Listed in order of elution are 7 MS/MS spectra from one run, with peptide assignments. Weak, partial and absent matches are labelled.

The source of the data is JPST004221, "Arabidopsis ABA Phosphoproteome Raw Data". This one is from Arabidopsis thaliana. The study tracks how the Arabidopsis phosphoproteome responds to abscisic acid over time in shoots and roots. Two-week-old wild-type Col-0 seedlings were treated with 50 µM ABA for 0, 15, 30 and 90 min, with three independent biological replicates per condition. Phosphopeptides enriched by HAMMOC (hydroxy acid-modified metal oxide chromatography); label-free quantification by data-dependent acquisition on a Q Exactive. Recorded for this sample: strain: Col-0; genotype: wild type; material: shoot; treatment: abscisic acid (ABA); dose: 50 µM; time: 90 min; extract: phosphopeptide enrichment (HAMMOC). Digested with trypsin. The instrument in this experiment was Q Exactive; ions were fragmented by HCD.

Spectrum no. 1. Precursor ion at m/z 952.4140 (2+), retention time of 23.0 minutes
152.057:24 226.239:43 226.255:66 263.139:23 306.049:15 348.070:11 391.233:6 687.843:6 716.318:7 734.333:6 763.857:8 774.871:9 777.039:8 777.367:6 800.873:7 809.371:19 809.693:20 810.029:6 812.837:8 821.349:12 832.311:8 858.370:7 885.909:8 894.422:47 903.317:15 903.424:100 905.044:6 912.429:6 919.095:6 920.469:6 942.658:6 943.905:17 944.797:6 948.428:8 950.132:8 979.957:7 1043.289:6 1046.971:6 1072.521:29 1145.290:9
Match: TSS[+79.9663]SSSSKPNNQNNKPF
Probability: 40%
Also possible: T[+79.9663]SSSSSSKPNNQNNKPF - 15%; TSSSS[+79.9663]SSKPNNQNNKPF - 10%; TSSS[+79.9663]SSSKPNNQNNKPF - 10%
Peak annotations (first sequence):
263.139: y2
391.233: y3
687.843: y12^2
734.333: b8-98
774.871: y14^2
812.837: b15-17^2
821.349: b15^2
832.311: b8
858.370: y15^2
903.424: prec-98^2
943.905: prec-17^2
1072.521: y9

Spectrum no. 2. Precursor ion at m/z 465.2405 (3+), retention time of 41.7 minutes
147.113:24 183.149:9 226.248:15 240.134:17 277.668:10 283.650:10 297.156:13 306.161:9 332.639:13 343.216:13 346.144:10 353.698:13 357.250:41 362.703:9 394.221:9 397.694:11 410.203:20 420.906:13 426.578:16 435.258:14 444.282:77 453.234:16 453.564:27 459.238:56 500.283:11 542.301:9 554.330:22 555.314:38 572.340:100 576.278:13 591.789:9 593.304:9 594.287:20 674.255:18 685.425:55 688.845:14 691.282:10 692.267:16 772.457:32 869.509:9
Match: QKTS[+79.9663]PSLQSPLK
Probability: 80%
Also possible: QKT[+79.9663]SPSLQSPLK - 20%
Peak annotations (first sequence):
147.113: y1
240.134: b2-17
277.668: y5-18^2
306.161: b6-98^2
343.216: y6^2
346.144: b6-18^2
357.250: y3
362.703: b7-98^2
435.258: y8^2
444.282: y4
459.238: prec-18^3
554.330: y5-18
555.314: y5-17
572.340: y5
685.425: y6
691.282: b6-18
692.267: b6-17
772.457: y7
869.509: y8

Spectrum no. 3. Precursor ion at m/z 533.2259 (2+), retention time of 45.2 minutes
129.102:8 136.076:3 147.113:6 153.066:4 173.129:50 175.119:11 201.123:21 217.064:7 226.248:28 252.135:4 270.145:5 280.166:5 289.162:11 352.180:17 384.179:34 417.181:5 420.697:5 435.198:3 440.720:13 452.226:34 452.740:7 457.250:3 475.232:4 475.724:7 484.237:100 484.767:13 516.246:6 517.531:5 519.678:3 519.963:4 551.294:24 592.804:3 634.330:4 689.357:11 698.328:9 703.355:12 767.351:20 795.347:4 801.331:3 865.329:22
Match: SLS[+79.9663]M[+15.9949]VYNR
Probability: 99%
Peak annotations:
136.076: imm Y
173.129: a2
175.119: y1
201.123: b2
270.145: b3-98
289.162: y2
384.179: y6-98^2
417.181: b4-98
435.198: y3-17
440.720: y7-98^2
452.226: y3
484.237: prec-98^2
516.246: b5-98
551.294: y4
634.330: y5-64
698.328: y5
767.351: y6-98
801.331: y6-64
865.329: y6

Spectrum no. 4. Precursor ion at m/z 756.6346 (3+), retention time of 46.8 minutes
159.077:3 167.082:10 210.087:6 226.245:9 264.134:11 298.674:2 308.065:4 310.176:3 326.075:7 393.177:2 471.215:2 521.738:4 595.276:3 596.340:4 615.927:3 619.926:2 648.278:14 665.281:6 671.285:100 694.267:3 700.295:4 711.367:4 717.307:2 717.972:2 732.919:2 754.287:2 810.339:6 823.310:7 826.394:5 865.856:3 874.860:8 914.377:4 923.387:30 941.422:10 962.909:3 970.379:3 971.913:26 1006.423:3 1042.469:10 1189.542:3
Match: ASS[+79.9663]PPEGEDEFTDDDGTKYK
Probability: 99%
Peak annotations:
159.077: b2
298.674: y5^2
308.065: b3-18
310.176: y2
326.075: b3
471.215: y8^2
521.738: y9^2
595.276: y10^2
596.340: y5
648.278: y17^3
711.367: y6
717.307: y12^2
810.339: y14^2
826.394: y7
865.856: y15-18^2
874.860: y15^2
914.377: y16-18^2
923.387: y16^2
941.422: y8
962.909: y17-18^2
971.913: y17^2
1006.423: y18-98^2
1042.469: y9
1189.542: y10

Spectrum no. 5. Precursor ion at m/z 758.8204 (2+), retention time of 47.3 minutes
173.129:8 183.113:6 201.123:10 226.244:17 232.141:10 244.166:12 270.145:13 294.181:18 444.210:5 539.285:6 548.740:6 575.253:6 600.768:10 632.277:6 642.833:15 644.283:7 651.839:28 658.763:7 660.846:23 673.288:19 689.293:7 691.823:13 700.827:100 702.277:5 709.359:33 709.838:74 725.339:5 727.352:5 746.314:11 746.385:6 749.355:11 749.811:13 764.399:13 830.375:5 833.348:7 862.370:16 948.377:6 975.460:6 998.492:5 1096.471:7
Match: LSS[+79.9663]SSIGSS[+79.9663]KEFK
Probability: 40%
Also possible: LSS[+79.9663]SSIGS[+79.9663]SKEFK - 20%; LSSSS[+79.9663]IGSS[+79.9663]KEFK - 15%; LSSS[+79.9663]SIGSS[+79.9663]KEFK - 10%
Peak annotations (first sequence):
173.129: a2
183.113: b2-18
201.123: b2
270.145: b3-98
294.181: y2
444.210: b5-98
658.763: y11^2
702.277: y12^2
709.838: prec-98^2
749.811: prec-18^2
764.399: y7-98
862.370: y7
975.460: y8

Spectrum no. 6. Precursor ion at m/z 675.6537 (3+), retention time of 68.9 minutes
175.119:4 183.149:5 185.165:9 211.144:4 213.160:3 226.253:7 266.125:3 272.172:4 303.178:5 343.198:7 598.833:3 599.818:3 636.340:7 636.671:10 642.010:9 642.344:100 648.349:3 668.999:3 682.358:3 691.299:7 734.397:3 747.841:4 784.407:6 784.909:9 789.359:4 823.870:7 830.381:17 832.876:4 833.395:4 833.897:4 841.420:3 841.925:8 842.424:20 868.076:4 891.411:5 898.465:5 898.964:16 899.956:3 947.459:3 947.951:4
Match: HQPLHSLSS[+79.9663]QEGLTSPIN
Probability: 40%
Also possible: HQPLHSLS[+79.9663]SQEGLTSPIN - 30%; HQPLHS[+79.9663]LSSQEGLTSPIN - 15%; HQPLHSLSSQEGLTS[+79.9663]PIN - 5%
Peak annotations (first sequence):
266.125: b2
343.198: y3
691.299: b12^2
747.841: b13^2
789.359: b14-18^2
832.876: b15-18^2
841.420: b16-98^2

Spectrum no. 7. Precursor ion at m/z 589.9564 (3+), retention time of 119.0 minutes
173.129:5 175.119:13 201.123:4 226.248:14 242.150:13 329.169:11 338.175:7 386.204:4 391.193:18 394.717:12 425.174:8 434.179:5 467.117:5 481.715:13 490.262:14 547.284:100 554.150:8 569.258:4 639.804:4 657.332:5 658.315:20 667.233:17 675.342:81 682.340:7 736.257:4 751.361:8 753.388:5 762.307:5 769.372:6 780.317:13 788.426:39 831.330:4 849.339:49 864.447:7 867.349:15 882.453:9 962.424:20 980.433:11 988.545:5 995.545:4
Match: S[+79.9663]PSSDLLSILQGVTDR
Probability: 75%
Also possible: SPS[+79.9663]SDLLSILQGVTDR - 10%; SPSS[+79.9663]DLLSILQGVTDR - 10%
Peak annotations (first sequence):
173.129: internal LS-28
175.119: y1
201.123: internal LS
242.150: internal LQ
329.169: y6-18^2
338.175: y6^2
386.204: y7-17^2
391.193: y3
394.717: y7^2
490.262: y4
547.284: y5
554.150: b5
569.258: b6-98
657.332: y6-18
658.315: y6-17
667.233: b6
675.342: y6
682.340: b7-98
762.307: b7-18
769.372: b8-98
780.317: b7
788.426: y7
849.339: b8-18
867.349: b8
882.453: b9-98
962.424: b9-18
980.433: b9
988.545: y9
995.545: b10-98